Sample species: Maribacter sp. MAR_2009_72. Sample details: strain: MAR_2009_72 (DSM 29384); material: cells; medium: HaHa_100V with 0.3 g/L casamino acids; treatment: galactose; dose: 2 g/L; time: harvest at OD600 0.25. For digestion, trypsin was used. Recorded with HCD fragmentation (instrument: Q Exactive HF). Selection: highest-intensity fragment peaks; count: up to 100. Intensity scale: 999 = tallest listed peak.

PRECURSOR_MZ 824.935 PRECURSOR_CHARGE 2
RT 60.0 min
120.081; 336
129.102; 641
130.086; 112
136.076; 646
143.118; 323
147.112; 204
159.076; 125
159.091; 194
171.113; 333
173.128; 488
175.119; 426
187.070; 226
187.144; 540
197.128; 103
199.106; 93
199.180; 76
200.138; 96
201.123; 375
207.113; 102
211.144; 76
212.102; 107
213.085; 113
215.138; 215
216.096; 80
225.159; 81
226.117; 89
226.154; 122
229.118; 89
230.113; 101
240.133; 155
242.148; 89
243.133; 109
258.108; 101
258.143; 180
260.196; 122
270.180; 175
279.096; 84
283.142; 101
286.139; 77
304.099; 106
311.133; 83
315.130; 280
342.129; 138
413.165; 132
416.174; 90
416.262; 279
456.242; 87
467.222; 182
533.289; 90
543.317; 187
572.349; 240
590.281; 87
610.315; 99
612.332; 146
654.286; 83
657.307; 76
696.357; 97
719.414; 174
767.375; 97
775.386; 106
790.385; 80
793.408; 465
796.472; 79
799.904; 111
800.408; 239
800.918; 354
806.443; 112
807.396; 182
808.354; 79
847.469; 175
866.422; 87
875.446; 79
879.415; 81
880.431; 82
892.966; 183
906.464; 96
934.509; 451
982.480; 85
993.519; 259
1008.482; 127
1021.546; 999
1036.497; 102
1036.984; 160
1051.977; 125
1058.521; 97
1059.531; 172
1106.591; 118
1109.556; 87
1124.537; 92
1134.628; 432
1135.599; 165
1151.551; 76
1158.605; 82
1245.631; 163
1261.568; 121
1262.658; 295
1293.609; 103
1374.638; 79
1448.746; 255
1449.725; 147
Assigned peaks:
175.119  y1
416.262  y4
572.349  y6
719.414  y7
847.469  y8
934.509  y9
1021.546  y10
1134.628  y11
696.357  y13²⁺
1448.746  y14
201.123  b2
258.143  b3
240.133  b3-H2O
610.315  b6-H2O
1059.531  b10-H2O
173.128  a2
242.148  GLA internal
270.180  VGL internal
286.139  VGE internal
315.130  GEQ internal
120.081  immonium F
Likeliest peptide: TVGEQLSSQFGVGLAR
Certainty: 99%
Calculated monoisotopic mass: 1647.8580 Da; Explained intensity: 33%; Neutral mass: 1647.855 Da; Residues the ladder does not order: T1-V2, E4-Q5, G11-V12, G13-A15